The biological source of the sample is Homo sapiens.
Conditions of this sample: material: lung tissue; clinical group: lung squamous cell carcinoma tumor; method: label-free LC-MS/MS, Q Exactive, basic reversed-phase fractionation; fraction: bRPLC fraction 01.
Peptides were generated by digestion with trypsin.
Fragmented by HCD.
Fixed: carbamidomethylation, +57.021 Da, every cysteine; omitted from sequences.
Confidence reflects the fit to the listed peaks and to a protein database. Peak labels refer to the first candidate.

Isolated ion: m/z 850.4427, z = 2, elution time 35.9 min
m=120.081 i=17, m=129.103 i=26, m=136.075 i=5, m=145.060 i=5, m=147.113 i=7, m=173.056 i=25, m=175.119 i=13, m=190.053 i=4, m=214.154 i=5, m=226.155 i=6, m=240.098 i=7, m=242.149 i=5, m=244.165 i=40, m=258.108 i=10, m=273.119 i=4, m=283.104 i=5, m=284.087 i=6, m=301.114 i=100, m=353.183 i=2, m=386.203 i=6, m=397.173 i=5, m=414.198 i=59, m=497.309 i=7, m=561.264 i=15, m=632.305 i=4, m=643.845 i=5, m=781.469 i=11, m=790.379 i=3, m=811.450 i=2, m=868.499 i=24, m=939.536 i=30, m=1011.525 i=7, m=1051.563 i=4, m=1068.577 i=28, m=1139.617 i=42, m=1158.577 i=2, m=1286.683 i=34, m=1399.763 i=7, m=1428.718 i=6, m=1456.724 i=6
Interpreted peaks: 120.081 is imm F, 129.103 is y1-H2O+, 145.060 is a1+, 147.113 is y1+, 173.056 is b1+, 214.154 is internal-QL-CO, 226.155 is y2-H2O+, 242.149 is internal-QL, 244.165 is y2+, 273.119 is a2+, 283.104 is b2-H2O+, 284.087 is b2-NH3+, 301.114 is b2+, 386.203 is a3+, 397.173 is b3-NH3+, 414.198 is b3+, 497.309 is y5+, 561.264 is b4+, 632.305 is b5+, 643.845 is y13++, 781.469 is y8+, 868.499 is y9+, 939.536 is y10+, 1068.577 is y11+, 1139.617 is y12+, 1286.683 is y13+, 1399.763 is y14+, 1428.718 is a14+, 1456.724 is b14+
Ranking:
* (+43.01)-EQLFAEASGARPGVPK | very high
Theoretical neutral mass: 1698.8689 Da; Mass error: +1.1 ppm; Share of listed intensity explained: 90%; Backbone bonds with an ion: 11 of 15; Protein match: von Willebrand factor A domain-containing protein 1 (VWA1, Q6PCB0); Organism: Homo sapiens; Residues whose order the peaks leave open: G9-R11, P12-V14